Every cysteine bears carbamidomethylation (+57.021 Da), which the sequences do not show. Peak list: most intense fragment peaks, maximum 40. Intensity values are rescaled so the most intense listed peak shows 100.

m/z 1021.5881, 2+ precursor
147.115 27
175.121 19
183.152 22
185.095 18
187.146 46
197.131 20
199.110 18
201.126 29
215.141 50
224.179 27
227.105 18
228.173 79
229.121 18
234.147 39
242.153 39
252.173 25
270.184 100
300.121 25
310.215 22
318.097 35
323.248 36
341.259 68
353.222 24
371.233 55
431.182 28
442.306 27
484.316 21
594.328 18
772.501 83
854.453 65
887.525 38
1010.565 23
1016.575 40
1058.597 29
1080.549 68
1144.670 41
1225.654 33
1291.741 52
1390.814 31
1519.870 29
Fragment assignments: nothing assigned
Best candidate: no confident match
Precursor neutral mass: 2041.162 Da

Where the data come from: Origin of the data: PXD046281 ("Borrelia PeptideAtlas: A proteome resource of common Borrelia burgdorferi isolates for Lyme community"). In terms of species, the sample is from Borreliella burgdorferi. Sample details: strain: B31; time: stationary phase; method: Q Exactive.